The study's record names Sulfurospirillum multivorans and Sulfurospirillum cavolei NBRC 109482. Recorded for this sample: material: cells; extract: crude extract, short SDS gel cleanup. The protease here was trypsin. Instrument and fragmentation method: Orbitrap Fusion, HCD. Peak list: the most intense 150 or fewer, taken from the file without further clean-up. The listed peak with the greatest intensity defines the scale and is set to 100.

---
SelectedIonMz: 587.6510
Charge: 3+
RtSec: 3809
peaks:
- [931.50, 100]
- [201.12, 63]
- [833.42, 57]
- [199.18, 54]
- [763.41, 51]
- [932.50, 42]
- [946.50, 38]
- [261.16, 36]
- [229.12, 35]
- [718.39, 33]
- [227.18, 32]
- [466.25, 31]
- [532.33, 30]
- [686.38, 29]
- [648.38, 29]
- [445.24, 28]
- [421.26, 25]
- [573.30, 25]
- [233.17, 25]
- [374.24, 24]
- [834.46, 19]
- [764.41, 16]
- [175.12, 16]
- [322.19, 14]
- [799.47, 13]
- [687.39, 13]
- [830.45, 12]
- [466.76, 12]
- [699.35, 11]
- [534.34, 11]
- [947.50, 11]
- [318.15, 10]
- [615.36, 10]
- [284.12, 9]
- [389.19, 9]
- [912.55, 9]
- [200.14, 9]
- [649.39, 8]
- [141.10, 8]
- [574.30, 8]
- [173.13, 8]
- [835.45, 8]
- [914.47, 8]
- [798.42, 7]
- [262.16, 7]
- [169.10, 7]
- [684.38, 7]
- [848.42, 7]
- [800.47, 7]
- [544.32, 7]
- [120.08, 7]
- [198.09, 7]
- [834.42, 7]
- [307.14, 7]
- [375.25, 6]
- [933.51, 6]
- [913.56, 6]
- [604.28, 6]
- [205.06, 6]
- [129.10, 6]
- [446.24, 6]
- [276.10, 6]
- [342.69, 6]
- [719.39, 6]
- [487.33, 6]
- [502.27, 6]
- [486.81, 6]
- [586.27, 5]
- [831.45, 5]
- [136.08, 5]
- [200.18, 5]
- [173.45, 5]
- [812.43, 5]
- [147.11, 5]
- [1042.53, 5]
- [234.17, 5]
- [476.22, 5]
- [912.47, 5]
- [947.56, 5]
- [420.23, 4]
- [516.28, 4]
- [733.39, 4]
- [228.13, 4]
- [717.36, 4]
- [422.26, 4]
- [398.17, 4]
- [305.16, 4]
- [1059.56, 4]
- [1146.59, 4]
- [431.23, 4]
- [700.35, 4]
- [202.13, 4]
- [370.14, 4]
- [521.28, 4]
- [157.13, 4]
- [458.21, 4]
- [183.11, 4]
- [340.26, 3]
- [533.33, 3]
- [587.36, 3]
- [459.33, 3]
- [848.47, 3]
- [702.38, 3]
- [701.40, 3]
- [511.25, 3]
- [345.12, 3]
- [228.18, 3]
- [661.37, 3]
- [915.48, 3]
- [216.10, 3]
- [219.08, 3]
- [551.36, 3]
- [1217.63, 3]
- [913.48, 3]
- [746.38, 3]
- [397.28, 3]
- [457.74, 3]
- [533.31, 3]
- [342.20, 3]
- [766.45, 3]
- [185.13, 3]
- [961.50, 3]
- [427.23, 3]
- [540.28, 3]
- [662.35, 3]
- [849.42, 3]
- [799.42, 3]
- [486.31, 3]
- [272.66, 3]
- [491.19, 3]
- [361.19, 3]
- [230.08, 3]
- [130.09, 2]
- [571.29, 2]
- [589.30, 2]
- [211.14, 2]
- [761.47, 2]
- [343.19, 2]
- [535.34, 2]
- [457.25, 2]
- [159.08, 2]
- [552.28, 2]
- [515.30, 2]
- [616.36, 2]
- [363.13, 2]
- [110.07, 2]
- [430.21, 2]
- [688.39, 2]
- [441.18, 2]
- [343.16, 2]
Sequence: LILGM(ox)ASQPADNLVFR 99%
Elemental formula: C78H129N21O23S
Calculated mass: 1759.9291 Da
Precursor mass error: +1.2 ppm
Matched intensity: 45%
Backbone bonds with an ion: 14 of 15
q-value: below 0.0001
From protein: DUF3373 domain-containing protein (SMUL_3260, A0AA86ARK4)
Protein positions: 98-113
Assignments: 175.12 = y1, 322.19 = y2, 421.26 = y3, 534.34 = y4, 648.38 = y5, 763.41 = y6, 834.46 = y7, 931.50 = y8, 466.25 = y8++, 1059.56 = y9, 1146.59 = y10, 1217.63 = y11, 227.18 = b2, 340.26 = b3, 397.28 = b4, 544.32 = b5, 615.36 = b6, 702.38 = b7, 830.45 = b8, 305.16 = y2-NH3, 746.38 = y6-NH3, 914.47 = y8-NH3, 457.25 = y8-H2O++, 457.74 = y8-NH3++, 1042.53 = y9-NH3, 521.28 = y9-H2O++, 551.36 = b6-CH4SO, 684.38 = b7-H2O, 766.45 = b8-CH4SO, 812.43 = b8-H2O, 199.18 = a2, 587.36 = a6, 276.10 = int GM(ox)A, 284.12 = int PAD, 318.15 = int LGM(ox), 343.16 = int DNL, 363.13 = int GM(ox)AS, 389.19 = int LGM(ox)A, 398.17 = int PADN, 431.23 = int ILGM(ox), 511.25 = int PADNL, 120.08 = imm(F), 200.18 = a2 isotope, 228.18 = b2 isotope, 422.26 = y3 isotope, 466.76 = y8++ isotope, 535.34 = y4 isotope, 616.36 = b6 isotope, 649.39 = y5 isotope, 764.41 = y6 isotope, 831.45 = b8 isotope, 835.45 = y7 isotope, 915.48 = y8-NH3 isotope, 932.50 = y8 isotope, 933.51 = y8 2nd isotope
Looks chimeric with: DIIDGEPFIR [z=2] - 229.12 = b2, 342.20 = b3, 532.33 = y4, 661.37 = y5, 718.39 = y6, 833.42 = y7, 946.50 = y8